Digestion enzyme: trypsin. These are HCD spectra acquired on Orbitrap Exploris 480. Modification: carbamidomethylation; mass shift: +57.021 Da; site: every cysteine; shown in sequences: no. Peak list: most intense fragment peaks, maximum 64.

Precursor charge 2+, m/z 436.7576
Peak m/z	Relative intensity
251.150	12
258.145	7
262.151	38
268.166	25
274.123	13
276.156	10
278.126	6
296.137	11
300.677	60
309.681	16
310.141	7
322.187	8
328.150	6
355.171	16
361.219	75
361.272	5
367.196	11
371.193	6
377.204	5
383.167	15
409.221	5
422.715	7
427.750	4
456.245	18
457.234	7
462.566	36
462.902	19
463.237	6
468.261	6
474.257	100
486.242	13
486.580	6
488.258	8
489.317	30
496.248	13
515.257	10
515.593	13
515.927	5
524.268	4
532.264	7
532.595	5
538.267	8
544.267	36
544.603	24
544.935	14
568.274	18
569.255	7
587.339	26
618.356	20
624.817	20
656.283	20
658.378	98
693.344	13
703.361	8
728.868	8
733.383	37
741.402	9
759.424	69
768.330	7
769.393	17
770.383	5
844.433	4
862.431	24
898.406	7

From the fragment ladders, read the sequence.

Neutral precursor mass: 871.501 Da, from m/z 436.7576 at charge 2+.

y series, C-terminal residue first, counted from water plus a proton (19.018):
y2 276.156: +257.138 = possibly E + K, or R + T (order not shown)
y3 377.204: +101.048 = T
y4 474.257: +97.053 = P
y5 587.339: +113.082 = L/I
y6 658.378: +71.039 = A
y7 759.424: +101.046 = T
Whole peptide (MH+) minus the last y ion: 113.08 = L/I

Sequence with mass gaps: LTALPT<gap 257.138>. L is written for L/I.

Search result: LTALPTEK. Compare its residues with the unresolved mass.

- EK: calculated 257.138, observed 257.138
Peptide mass: 871.501 Da (calculated).

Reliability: confident, 99%
Identified fragments: y(2)-H2O (258.145); b(3)-H2O (268.166); y(2) (276.156); internal-PTE-H2O (310.141); internal-PTE (328.150); y(3) (377.204); parent-H2O 2+ (427.750); y(4)-H2O (456.245); y(4)-NH3 (457.234); y(4) (474.257); y(5) (587.339); y(6) (658.378); y(7) (759.424)
Probable second peptide in the scan: LSSAHLCLEDEKVSR, charge 4, m/z 436.72; its peaks: y(2) (262.151); y(3) (361.219); y(4) (489.317); y(5) (618.356); y(6) (733.383); y(7) (862.431)